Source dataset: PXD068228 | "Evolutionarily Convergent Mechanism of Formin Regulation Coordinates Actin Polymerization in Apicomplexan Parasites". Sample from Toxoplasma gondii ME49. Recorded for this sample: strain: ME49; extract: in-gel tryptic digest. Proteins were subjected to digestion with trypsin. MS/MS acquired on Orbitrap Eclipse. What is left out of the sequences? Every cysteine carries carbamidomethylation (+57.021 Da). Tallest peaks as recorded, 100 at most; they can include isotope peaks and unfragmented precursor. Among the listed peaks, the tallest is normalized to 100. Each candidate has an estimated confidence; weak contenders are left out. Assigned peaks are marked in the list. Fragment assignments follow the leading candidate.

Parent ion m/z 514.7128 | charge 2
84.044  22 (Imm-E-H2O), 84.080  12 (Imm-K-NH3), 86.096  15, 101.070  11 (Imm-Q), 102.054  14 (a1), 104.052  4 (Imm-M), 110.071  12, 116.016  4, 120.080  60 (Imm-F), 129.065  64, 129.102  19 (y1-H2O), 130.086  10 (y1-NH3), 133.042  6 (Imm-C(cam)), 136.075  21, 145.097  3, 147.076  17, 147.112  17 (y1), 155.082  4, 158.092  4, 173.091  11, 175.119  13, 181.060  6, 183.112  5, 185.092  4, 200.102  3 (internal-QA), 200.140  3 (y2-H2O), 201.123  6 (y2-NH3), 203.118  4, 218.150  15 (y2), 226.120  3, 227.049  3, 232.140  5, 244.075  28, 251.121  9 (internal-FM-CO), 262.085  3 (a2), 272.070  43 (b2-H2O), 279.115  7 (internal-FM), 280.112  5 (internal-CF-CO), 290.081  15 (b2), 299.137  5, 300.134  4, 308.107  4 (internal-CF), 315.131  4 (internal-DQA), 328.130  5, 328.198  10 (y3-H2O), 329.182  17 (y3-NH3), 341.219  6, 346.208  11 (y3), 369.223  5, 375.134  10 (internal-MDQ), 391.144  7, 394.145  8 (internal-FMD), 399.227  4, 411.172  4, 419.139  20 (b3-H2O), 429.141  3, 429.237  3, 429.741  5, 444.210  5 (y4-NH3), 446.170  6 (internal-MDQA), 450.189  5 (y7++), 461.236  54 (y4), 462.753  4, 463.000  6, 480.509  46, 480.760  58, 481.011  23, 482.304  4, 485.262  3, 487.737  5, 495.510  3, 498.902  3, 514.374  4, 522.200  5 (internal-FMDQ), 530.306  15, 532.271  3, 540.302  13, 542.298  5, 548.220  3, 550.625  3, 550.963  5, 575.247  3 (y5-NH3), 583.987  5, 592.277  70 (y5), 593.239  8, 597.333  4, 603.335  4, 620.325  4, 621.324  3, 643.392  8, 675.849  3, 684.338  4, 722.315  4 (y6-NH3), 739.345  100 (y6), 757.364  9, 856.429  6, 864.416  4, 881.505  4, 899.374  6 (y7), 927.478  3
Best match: ECFMDQAK
ID confidence: firm, 99%
Mods: only the fixed ones
Monoisotopic mass: 1027.4103 Da
Bond coverage: 7 of 7
From protein: Lysine--tRNA ligase (TGME49_205710, S8F2I2)
Observed mass: 1027.411 Da
Residues the ladder does not order: none